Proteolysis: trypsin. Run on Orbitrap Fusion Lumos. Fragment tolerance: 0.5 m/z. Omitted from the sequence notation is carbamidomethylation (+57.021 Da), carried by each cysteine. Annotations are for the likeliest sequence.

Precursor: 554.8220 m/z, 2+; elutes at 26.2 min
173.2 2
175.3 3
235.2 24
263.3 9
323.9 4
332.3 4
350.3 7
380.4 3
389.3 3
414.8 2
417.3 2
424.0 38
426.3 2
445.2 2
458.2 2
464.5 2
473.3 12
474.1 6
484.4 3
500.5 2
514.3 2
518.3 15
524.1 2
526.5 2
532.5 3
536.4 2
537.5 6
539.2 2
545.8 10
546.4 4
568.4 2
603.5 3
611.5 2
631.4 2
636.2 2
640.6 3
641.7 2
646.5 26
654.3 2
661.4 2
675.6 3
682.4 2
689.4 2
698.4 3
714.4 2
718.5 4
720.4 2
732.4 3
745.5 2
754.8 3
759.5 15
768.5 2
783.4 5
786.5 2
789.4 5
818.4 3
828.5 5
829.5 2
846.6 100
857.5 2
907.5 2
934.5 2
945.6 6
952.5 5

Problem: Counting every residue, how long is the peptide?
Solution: A total of 9 residues.

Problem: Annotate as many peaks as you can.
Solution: 175.3 [y(1)] | 389.3 [y(3)] | 518.3 [y(4)] | 646.5 [y(5)] | 323.9 [y(5) 2+] | 759.5 [y(6)] | 380.4 [y(6) 2+] | 846.6 [y(7)] | 424.0 [y(7) 2+] | 945.6 [y(8)] | 473.3 [y(8) 2+] | 263.3 [b(2)] | 350.3 [b(3)] | 720.4 [b(6)] | 828.5 [y(7)-H2O] | 332.3 [b(3)-H2O] | 235.2 [a(2)] | 545.8 [parent-H2O 2+]

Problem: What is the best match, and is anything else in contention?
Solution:
1. YVSLKETIR [99%]

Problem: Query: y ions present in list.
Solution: y1, y3, y4, y5, y6, y7 and y8.

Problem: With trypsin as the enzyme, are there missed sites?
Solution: 1 in total, after K5.